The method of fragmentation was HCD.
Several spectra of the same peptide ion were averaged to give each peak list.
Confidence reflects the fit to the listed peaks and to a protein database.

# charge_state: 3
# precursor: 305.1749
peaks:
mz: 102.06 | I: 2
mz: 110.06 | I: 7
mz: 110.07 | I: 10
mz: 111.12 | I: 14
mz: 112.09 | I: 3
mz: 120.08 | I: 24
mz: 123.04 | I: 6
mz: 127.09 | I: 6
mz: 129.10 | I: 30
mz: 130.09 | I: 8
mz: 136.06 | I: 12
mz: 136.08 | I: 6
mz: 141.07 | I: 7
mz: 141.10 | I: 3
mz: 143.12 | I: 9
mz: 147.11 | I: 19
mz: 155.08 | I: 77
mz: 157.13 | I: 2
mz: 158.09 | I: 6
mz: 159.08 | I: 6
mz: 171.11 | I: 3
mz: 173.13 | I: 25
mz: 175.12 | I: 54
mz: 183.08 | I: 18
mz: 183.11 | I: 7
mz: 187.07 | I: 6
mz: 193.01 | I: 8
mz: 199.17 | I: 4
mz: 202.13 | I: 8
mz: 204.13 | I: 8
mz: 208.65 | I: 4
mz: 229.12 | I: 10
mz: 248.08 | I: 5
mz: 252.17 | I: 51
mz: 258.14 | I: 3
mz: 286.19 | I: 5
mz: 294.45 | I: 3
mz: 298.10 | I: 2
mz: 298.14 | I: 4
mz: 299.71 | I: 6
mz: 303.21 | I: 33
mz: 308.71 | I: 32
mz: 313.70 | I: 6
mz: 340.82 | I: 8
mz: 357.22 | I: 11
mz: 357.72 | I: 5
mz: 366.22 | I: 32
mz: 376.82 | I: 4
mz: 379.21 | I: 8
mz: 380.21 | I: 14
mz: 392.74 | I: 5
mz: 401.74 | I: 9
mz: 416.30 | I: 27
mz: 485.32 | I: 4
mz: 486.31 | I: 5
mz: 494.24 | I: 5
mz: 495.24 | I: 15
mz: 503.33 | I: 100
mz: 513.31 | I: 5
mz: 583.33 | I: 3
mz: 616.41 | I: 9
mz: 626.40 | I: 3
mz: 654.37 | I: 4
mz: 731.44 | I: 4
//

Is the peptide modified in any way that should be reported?
Yes (cyclisation to pyroglutamate on E1).

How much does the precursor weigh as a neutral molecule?
912.503 Da, the result of (m/z minus 1.00728) times 3.

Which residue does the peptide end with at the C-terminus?
Arginine [R].

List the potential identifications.
E(pyro)ADLSLKR
Reliability: 0.99

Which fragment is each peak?
y4	503.33
a2	155.08
y1	175.12
y4++	252.17
y2	303.21
y6++	366.22
y5++	308.71
y3	416.30
b2	183.08
y6-H2O++	357.22
DL internal	229.12
y5	616.41
y7++	401.74
y1-NH3	158.09
AD internal	187.07
y5-H2O++	299.71
AD-CO internal	159.08
y6-H2O++ 13C	357.72
y2-NH3	286.19
y7-H2O++	392.74
y4-NH3	486.31
y3++	208.65
y4-H2O	485.32
y6	731.44
imm(R-NH3)	112.09
b3	298.10